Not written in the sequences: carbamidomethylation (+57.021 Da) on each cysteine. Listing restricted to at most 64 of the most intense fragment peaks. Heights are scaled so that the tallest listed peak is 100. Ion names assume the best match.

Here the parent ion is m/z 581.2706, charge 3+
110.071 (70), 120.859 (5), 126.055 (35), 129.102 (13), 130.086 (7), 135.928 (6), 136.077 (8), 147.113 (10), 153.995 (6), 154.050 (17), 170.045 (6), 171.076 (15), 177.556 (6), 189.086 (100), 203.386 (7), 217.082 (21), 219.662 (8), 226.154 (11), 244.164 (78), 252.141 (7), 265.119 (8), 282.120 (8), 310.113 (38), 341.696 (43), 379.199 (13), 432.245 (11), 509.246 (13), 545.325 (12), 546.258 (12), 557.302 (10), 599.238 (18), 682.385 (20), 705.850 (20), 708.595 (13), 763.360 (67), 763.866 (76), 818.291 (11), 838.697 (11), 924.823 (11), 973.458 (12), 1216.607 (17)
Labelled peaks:
110.071	immonium H
129.102	y1-H2O
130.086	y1-NH3
136.077	immonium Y
147.113	y1
189.086	a2
217.082	b2
226.154	y2-H2O
244.164	y2
310.113	internal-N[Deamidated]GH
341.696	y6^2
432.245	y4
509.246	y13^3
545.325	y5
599.238	b10^2
682.385	y6
705.850	y12^2
763.360	y13^2
763.866	y13^2 M+1
818.291	b7
1216.607	y10
Call: SEN[Deamidated]GHYELEHLSTPK, probability 99%
Mods: deamidation on N3
Precursor error: -3.2 ppm
Share of listed intensity explained: 75%
Bonds covered: 9 of 14
Taxon: Homo sapiens
Order not fixed by the main ion series: S1-E2, G4-H5, Y6-E7, L8-E9, S12-T13

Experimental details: Species: Homo sapiens. For these spectra the fragmentation method was HCD.